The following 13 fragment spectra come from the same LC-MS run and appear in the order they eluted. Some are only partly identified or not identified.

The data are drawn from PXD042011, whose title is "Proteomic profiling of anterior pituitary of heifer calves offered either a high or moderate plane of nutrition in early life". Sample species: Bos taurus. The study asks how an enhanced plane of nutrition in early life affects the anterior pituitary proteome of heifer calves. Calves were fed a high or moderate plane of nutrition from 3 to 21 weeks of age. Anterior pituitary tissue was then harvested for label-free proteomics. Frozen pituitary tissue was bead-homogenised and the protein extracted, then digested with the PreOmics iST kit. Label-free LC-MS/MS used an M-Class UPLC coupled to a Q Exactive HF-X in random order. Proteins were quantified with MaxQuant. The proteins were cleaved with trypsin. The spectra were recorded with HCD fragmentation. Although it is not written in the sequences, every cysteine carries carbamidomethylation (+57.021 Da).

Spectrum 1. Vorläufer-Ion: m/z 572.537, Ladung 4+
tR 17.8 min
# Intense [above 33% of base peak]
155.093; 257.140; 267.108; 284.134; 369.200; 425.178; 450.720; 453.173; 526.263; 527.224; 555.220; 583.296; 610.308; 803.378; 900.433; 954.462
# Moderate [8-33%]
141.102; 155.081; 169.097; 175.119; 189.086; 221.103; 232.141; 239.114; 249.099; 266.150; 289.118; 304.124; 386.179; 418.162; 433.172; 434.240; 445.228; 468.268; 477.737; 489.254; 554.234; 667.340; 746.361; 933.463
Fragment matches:
954.462 → b8
450.720 → y8(2+)
900.433 → y8
610.308 → b11(2+)
526.263 → b9(2+)
369.200 → y3
803.378 → y7
583.296 → y5
266.150 → internal-PPA
468.268 → y4
434.240 → internal-PPAPA
175.119 → y1
433.172 → internal-PGYD
746.361 → y6
232.141 → y2
445.228 → y13(3+)
667.340 → y13(2+)
477.737 → b8(2+)
189.086 → b2
Peptide: TSTLRHEEPPAPAPGYDVHGR
Probability correct: 99%
Alternative assignments: none in contention
Order not shown by the fragments: T1-S2, T3-E8, P10-A11, P12-A13

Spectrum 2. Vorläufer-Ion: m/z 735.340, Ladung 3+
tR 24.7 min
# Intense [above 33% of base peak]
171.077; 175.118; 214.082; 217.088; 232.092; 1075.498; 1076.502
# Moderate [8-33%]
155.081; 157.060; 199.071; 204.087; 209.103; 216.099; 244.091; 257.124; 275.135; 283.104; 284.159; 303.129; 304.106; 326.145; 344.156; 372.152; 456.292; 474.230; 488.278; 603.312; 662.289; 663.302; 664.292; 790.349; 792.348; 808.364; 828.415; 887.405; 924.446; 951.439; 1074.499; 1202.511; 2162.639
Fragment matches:
214.082 → b3-H2O
175.118 → y1
232.092 → b3
887.405 → y16(2+)
303.129 → b4
275.135 → a4
257.124 → internal-GAQ
792.348 → b16-H2O(2+)
488.278 → y4
344.156 → internal-SGAQ
951.439 → y17(2+)
157.060 → b2-H2O
1202.511 → y10
603.312 → y5
Peptide: SSGAQSASLGRPEEEDDELAR
Probability correct: 90%
Alternative assignments: none in contention
Order not shown by the fragments: S1-G3, S6-R11, P12-D16, E18-A20

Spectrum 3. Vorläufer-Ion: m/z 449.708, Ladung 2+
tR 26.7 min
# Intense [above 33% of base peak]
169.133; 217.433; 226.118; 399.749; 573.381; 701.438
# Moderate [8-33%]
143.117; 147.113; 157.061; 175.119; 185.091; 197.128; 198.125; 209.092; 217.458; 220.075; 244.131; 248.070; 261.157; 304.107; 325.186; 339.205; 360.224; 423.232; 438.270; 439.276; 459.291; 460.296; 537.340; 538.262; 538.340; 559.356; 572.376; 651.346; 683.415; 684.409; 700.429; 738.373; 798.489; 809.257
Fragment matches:
538.262 → y4
651.346 → y5
175.119 → y1
738.373 → y6
220.075 → a2
423.232 → y3
248.070 → b2
Peptide: CSIDFTR
Probability correct: 99%
Alternative assignments: none in contention
Order not shown by the fragments: F5-T6

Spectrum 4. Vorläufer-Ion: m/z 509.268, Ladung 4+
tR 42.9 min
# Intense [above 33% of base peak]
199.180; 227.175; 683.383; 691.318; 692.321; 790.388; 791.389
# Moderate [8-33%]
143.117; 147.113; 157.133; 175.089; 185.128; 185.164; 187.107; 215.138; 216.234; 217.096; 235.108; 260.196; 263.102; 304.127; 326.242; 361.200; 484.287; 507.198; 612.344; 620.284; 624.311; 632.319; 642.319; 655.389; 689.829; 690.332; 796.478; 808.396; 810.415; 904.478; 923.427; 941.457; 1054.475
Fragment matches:
791.389 → y7-NH3
790.388 → y7-H2O
683.383 → b6
147.113 → y1
923.427 → y8
655.389 → a6
796.478 → b7
1054.475 → y9
612.344 → b5
484.287 → b4
690.332 → y6-NH3
808.396 → y7
Peptide: VREVQALLAMDTDETSKK
Probability correct: 90%
Alternative assignments: none in contention
Order not shown by the fragments: V1-V4, L8-A9, T12-K17

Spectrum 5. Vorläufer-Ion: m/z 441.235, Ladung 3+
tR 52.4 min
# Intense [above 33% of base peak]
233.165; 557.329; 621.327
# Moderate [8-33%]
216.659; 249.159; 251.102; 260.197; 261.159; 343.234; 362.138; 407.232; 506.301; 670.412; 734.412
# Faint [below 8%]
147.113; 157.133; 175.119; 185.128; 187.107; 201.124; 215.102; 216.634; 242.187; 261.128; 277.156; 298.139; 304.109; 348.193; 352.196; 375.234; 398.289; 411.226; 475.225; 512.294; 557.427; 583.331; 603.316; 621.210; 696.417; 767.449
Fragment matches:
251.102 → a2
767.449 → y7
583.331 → y5
696.417 → y6
175.119 → y1
512.294 → y4
375.234 → y3
Peptide: DYYLALAHTVR
Probability correct: 90%
Alternative assignments: none in contention
Order not shown by the fragments: D1-L4, T9-V10

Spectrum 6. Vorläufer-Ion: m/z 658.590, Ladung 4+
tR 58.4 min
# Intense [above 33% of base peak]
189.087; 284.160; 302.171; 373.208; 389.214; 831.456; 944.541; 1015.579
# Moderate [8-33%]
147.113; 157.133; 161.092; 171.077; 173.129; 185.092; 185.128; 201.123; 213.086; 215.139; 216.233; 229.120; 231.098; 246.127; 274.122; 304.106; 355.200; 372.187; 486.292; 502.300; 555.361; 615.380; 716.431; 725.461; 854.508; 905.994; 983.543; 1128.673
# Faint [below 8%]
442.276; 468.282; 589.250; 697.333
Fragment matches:
246.127 → a2
274.122 → b2
147.113 → y1
905.994 → y16(2+)
589.250 → b5-H2O
Peptide: CIMTTVDPDTGVIDRKEPLETLK
Probability correct: 60%
Alternative assignments: none in contention
Probable second peptide in the scan: TSIAIDTIINQK [z=2] - b2 189.087, b3 302.171, b4 373.208, y3 389.214, b5 486.292, y4 502.300, y5 615.380, y6 716.431, y7 831.456, y8 944.541, y9 1015.579

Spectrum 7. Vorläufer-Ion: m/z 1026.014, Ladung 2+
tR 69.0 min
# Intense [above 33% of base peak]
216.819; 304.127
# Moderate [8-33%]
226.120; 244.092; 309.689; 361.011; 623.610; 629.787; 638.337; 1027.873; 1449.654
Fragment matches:
244.092 → b2
638.337 → y5
Peptide: NELLLFEAAAPEDSGRYR
Probability correct: 60%
Alternative assignments: none in contention

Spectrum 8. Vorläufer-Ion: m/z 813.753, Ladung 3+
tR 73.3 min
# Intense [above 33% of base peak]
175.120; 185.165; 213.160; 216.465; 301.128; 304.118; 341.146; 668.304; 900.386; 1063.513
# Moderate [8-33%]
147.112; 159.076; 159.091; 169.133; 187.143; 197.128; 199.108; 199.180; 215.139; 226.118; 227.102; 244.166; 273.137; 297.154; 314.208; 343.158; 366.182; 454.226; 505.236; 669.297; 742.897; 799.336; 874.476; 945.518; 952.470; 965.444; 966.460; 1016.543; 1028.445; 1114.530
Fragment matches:
213.160 → b2
185.165 → a2
175.120 → y1
668.304 → y5
900.386 → y7
1063.513 → y17(2+)
799.336 → y6
169.133 → internal-PV-CO
314.208 → b3
505.236 → y4
215.139 → internal-LT
197.128 → internal-PV
199.108 → internal-TP
965.444 → y15(2+)
1028.445 → y8
187.143 → internal-LT-CO
Peptide: VLTPVIFREENLQTMYSQDR
Probability correct: 90%
Alternative assignments: none in contention
Order not shown by the fragments: V1-L2, P4-V5, I6-L12, S17-D19

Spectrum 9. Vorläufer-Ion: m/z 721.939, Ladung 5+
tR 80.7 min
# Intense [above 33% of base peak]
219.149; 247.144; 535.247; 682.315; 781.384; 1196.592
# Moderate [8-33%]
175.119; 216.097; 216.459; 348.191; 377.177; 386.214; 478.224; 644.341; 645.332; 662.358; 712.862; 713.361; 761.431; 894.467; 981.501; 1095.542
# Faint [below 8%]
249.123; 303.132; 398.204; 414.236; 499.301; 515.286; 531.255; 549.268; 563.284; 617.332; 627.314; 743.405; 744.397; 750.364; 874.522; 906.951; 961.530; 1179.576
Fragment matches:
662.358 → y5
761.431 → y6
175.119 → y1
386.214 → y3
645.332 → y5-NH3
744.397 → y6-NH3
499.301 → y4
874.522 → y7
Peptide: RLDHNTEFFSEPFEHNNCPCSLLVYIPNR
Probability correct: 60%
Alternative assignments: none in contention
Probable second peptide in the scan: VFTNSLVFGTSDR [z=2] - b2 247.144, b3 348.191, y3 377.177, y4 478.224, y5 535.247, b5 549.268, y6 682.315, y7 781.384, y8 894.467, y9 981.501, y10 1095.542, y11 1196.592

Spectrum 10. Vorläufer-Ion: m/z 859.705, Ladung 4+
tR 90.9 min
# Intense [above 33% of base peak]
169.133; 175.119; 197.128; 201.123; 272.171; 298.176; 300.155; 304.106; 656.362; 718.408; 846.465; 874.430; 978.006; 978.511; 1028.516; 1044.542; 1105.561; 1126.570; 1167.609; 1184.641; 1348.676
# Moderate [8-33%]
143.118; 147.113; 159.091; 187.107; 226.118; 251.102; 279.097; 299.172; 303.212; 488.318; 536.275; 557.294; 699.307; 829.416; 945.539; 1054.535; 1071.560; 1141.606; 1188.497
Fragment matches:
978.511 → y20(2+)+i
1184.641 → b10
978.006 → y20(2+)
874.430 → y8
298.176 → internal-PVT
1126.570 → y23(2+)
1167.609 → b10-NH3
1028.516 → y21(2+)
1044.542 → y10
1054.535 → b9-NH3
147.113 → y1
557.294 → y17(3+)
303.212 → y2
299.172 → b3
829.416 → b7-NH3
536.275 → b9(2+)
1071.560 → b9
Peptide: QGLYDRLPQLPVTPGMEGAGVVIAVGEGVNDRK
Probability correct: 90%
Alternative assignments: none in contention
Order not shown by the fragments: Q1-L3, Y4-Q9, P11-V12, P14-M16, E17-I23, A24-V25, G26-D31

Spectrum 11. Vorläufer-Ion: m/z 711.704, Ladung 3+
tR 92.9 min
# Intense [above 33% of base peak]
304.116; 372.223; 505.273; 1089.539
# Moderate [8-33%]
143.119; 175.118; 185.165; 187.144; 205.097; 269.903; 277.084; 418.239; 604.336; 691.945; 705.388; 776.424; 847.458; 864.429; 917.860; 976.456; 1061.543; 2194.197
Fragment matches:
505.273 → y5
1089.539 → y11-NH3
776.424 → y8
847.458 → y9
705.388 → y7
604.336 → y6
418.239 → y4
175.118 → y1
143.119 → a2
Peptide: GLVGTLQGATEQMAATVSGSVR
Probability correct: 90%
Alternative assignments: none in contention
Order not shown by the fragments: G1-M13, G19-V21

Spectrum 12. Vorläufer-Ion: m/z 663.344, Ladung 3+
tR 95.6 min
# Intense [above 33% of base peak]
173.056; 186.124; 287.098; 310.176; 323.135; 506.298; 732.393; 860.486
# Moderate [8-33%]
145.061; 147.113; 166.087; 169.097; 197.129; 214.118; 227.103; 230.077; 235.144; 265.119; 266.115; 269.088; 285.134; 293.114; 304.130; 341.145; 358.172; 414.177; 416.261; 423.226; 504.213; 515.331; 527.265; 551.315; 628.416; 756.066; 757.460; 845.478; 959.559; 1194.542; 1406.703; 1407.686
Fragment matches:
515.331 → y4
757.460 → y6
628.416 → y5
416.261 → y3
Peptide: QLEESVDSLTEELVQLR
Probability correct: 90%
Alternative assignments: none in contention
Order not shown by the fragments: Q1-E11, Q15-R17
Probable second peptide in the scan: GDNVYEFHLEFLDLVKPEPVYK [z=4] - y1 147.113, b2 173.056, b3 287.098, y2 310.176, y4 506.298, y6 732.393, y7 860.486, y8 959.559

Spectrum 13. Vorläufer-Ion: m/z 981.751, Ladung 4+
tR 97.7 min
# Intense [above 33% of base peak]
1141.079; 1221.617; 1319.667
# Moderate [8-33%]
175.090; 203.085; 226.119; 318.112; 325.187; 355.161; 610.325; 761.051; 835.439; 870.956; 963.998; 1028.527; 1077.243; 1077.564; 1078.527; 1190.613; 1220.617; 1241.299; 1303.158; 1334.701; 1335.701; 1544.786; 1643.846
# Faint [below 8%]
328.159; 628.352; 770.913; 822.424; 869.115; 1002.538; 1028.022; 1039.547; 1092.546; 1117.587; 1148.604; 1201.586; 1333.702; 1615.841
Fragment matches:
1141.079 → y20(2+)
1319.667 → b11
226.119 → internal-PQ
1643.846 → b14
761.051 → y20(3+)
1303.158 → y23(2+)
325.187 → internal-PQV
175.090 → a2
318.112 → b3
870.956 → b15(2+)
963.998 → y17(2+)
1190.613 → b10
1241.299 → y32(3+)
355.161 → internal-EPQ
1028.527 → y18(2+)+i
203.085 → b2
835.439 → y15(2+)
1077.243 → y28(3+)
1544.786 → b13
1148.604 → y30(3+)
869.115 → y23(3+)
1028.022 → y18(2+)
1039.547 → y27(3+)
822.424 → b14(2+)
1615.841 → a14
770.913 → y14(2+)
1092.546 → b18(2+)
Peptide: AMDYDVLLRLEPQVPEQWAEMELTVQRPGPVSAR
Probability correct: 90%
Alternative assignments: none in contention
Order not shown by the fragments: A1-M2, D5-V6, L8-L10, P12-Q13, M21-R34